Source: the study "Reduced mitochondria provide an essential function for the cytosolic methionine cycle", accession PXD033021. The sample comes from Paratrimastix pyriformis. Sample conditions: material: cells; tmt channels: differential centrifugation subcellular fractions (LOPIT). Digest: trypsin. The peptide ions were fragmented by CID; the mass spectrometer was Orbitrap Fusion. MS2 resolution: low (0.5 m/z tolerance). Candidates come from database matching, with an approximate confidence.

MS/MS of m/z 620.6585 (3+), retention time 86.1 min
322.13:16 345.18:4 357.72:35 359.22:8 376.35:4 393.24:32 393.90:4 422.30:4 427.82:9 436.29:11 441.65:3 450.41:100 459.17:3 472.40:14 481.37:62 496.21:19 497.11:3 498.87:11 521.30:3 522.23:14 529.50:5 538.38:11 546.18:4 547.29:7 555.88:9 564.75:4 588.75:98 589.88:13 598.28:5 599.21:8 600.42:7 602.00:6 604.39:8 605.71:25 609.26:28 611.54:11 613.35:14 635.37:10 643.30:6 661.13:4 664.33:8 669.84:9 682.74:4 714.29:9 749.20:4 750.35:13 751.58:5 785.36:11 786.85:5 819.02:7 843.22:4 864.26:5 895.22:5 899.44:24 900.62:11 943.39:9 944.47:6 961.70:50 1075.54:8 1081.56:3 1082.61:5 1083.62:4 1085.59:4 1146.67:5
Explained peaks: 522.23: y4, 635.37: y5 +L, 750.35: y6 +D, 481.37: y8^2+ +PN, 1075.54: y9 +N, 538.38: y9^2+, 1146.67: y10 +A, 609.26: y11^2+ +A, 682.74: y12^2+ +F, 496.21: b2 +[TMT6plex]-EH, 643.30: b3 +F, 322.13: b3^2+, 714.29: b4 +A, 357.72: b4^2+, 785.36: b5 +A, 393.24: b5^2+, 899.44: b6 +N, 450.41: b6^2+, 498.87: b7^2+ +P, 555.88: b8^2+ +N, 613.35: b9^2+ +D, 669.84: b10^2+ +L, 786.85: b12^2+ +YA, 472.40: y8-H2O^2+, 564.75: y10-H2O^2+, 604.39: b9-H2O^2+, 497.11: b2 isotope, 900.62: b6 isotope
Peptide matches:
1) [TMT6plex]-EHFAANPNDLYALR | confident, 99%
Chemical formula: C81[13C]4H127N22[15N]O24; Precursor error: +0.4 ppm; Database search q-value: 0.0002; Precursor neutral mass: 1858.954 Da; Residues whose order the peaks leave open: E1-H2, Y11-A12, L13-R14